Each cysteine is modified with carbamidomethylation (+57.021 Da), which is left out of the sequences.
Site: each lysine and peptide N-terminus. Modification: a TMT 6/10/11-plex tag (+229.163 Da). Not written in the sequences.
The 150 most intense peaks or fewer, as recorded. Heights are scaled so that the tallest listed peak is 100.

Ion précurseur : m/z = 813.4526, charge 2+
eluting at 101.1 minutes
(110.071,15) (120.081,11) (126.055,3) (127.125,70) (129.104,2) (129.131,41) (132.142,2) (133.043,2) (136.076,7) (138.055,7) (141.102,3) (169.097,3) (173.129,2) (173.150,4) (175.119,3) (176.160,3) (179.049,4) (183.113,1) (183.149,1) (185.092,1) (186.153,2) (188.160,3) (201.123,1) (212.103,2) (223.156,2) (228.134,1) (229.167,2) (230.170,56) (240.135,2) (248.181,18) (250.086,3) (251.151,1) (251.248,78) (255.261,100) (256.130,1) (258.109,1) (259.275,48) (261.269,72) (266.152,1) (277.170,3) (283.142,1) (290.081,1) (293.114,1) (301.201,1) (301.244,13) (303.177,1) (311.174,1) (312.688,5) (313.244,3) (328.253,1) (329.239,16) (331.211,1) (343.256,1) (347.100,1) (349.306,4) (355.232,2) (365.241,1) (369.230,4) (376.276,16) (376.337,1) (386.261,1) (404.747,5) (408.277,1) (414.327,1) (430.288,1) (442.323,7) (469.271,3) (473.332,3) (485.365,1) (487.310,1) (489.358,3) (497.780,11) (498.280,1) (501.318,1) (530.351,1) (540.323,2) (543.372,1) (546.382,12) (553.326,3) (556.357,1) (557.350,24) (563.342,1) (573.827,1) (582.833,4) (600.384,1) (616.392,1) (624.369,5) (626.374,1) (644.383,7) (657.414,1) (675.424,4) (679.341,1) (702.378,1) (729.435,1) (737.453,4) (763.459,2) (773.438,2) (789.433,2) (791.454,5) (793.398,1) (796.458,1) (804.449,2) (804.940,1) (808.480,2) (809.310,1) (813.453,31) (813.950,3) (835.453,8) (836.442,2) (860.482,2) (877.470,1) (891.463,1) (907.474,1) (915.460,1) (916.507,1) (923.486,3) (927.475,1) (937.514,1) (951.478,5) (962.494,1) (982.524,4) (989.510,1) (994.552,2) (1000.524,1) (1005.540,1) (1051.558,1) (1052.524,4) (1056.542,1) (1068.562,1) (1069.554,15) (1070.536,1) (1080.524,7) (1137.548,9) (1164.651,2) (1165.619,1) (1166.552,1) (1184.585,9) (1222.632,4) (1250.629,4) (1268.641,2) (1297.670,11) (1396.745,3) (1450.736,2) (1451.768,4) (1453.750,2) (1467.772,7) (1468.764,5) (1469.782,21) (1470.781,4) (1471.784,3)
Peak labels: 376.276 -> y1 +K, 489.358 -> y2 +L, 546.382 -> y3 +G, 675.424 -> y4 +E, 835.453 -> y5 +C, 982.524 -> y6 +F, 1069.554 -> y7 +S, 1184.585 -> y8 +D, 1297.670 -> y9 +L, 329.239 -> b1 +V, 442.323 -> b2 +L, 557.350 -> b3 +D, 644.383 -> b4 +S, 791.454 -> b5 +F, 951.478 -> b6 +C, 1080.524 -> b7 +E, 1137.548 -> b8 +G, 1250.629 -> b9 +L, 657.414 -> y4-H2O, 1052.524 -> y7-NH3, 626.374 -> b4-H2O, 773.438 -> b5-H2O, 301.244 -> a1, 414.327 -> a2, 763.459 -> a5, 923.486 -> a6, 1222.632 -> a9, 804.449 -> p-H2O 2+, 804.940 -> p-NH3 2+, 813.453 -> p 2+, 347.100 -> CEG internal, 120.081 -> imm(F), 133.043 -> imm(C(cam)), 230.170 -> whole tag, 127.125 -> reporter ion, 129.131 -> reporter ion, 813.950 -> p 2+ isotope
Candidate: VLDSFCEGLK
P(correct): 0.99
Could also be: none
Precursor mass error: +0.4 ppm | Share of listed intensity explained: 42% | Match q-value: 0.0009 | Protein's organism: Bos taurus

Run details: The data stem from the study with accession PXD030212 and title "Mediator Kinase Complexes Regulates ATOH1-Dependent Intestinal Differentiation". The sample originates from Mus musculus. Recorded for this sample: material: small intestinal organoids. Proteins were proteolysed with trypsin. Tandem mass spectra were obtained on Orbitrap Exploris 480.